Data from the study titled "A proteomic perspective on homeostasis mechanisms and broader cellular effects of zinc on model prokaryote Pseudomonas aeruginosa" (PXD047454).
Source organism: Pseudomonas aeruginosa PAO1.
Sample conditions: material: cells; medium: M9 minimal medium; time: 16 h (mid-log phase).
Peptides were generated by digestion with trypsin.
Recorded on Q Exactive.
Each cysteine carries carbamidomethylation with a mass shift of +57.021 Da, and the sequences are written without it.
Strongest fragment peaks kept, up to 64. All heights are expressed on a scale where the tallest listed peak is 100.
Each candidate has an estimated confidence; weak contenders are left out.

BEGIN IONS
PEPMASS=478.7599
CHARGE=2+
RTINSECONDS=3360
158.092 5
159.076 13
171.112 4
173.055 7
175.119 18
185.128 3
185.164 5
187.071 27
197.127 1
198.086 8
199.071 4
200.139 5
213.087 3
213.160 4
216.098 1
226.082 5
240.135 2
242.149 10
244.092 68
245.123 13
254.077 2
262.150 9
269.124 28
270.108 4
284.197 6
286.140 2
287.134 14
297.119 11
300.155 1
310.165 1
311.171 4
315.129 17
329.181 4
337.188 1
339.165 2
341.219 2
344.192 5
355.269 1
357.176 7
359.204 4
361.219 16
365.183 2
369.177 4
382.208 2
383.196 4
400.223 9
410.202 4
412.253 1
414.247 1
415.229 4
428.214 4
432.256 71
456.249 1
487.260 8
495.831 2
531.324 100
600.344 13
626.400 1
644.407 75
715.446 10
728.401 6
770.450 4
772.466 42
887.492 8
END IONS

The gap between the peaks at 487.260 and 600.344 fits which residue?
A residue mass of 113.084, that of leucine or isoleucine (L/I), matches the observed gap of 113.084.

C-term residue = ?
That is arginine (R).

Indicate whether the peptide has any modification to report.
Nope.

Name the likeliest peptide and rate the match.
ADGLLSPQR (confidence 0.99)

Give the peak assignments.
{"y1-NH3": 158.092, "a2": 159.076, "y1": 175.119, "b2": 187.071, "a3": 216.098, "b3-H2O": 226.082, "b3": 244.092, "int GLL": 284.197, "int DGL": 286.140, "a4": 329.181, "b4-H2O": 339.165, "b4": 357.176, "y4": 487.260, "y5": 600.344, "y7": 770.450}

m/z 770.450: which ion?
For m/z 770.450, the assignment is y7: the last 7 residues (GLLSPQR), charge 1+.

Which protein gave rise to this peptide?
Probable aminotransferase (PA4715, Q9HV83), residues 396 to 404.

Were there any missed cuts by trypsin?
No site was missed.

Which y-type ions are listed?
y1, y4, y5 and y7.